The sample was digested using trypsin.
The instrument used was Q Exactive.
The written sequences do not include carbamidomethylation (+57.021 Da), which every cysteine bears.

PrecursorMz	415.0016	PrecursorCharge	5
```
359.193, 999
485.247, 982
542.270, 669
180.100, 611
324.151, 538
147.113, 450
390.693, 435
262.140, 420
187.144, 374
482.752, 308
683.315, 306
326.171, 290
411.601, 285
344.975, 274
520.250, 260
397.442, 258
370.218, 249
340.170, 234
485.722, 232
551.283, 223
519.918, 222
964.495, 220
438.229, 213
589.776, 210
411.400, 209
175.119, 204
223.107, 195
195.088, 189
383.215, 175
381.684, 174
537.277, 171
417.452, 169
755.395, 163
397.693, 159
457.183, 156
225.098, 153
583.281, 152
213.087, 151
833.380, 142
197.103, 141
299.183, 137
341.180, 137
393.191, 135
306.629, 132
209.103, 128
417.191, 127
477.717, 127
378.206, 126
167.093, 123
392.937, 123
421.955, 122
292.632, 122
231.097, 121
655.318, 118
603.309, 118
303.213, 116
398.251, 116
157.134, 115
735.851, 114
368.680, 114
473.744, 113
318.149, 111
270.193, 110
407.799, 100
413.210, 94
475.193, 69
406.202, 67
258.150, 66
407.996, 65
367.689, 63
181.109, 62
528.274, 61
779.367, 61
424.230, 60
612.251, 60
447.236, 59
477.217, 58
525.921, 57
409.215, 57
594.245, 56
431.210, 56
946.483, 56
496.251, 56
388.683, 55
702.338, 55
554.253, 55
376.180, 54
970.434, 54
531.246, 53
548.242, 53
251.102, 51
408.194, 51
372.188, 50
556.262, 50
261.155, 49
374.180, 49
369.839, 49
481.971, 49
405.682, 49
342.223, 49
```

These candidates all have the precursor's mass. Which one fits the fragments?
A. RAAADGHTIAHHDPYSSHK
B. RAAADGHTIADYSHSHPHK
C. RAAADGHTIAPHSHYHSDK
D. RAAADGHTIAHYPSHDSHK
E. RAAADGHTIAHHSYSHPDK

The answer is RAAADGHTIAHHSYSHPDK, option E. In terms of matched b and y ions, the counts are 20 for A, 14 for B, 15 for C, 18 for D and 26 for E.

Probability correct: 0.99
Ions assigned:
* 147.11 = y_1
* 167.09 = int(GH-CO)
* 180.10 = y_3++
* 181.11 = int(AH-CO)
* 195.09 = int(GH)
* 197.10 = int(HS-CO)
* 209.10 = int(AH)
* 213.09 = int(PD)
* 223.11 = int(SY-CO)
* 225.10 = int(HS)
* 251.10 = int(SY)
* 262.14 = y_2
* 299.18 = b_3
* 324.15 = y_8+++
* 340.17 = b_7++
* 341.18 = y_3-H2O
* 342.22 = a_4
* 359.19 = y_3
* 369.84 = y_9+++
* 370.22 = b_4
* 381.68 = b_8-H2O++
* 390.69 = b_8++
* 408.19 = y_7-H2O++
* 411.40 = p-H2O^5
* 411.60 = p-NH3^5
* 417.19 = y_7++
* 431.21 = y_11+++
* 438.23 = b_9-H2O++
* 447.24 = b_9++
* 473.74 = b_10-H2O++
* 475.19 = int(HSYS)
* 477.22 = y_8-NH3++
* 482.75 = b_10++
* 485.25 = b_5
* 485.72 = y_8++
* 496.25 = y_4
* 525.92 = b_15+++
* 542.27 = b_6
* 551.28 = b_11++
* 554.25 = y_9++
* 583.28 = y_5
* 589.78 = y_10++
* 735.85 = b_14-H2O++
* 779.37 = b_15-H2O++
* 833.38 = y_7
* 946.48 = b_10-H2O
* 964.50 = b_10
* 970.43 = y_8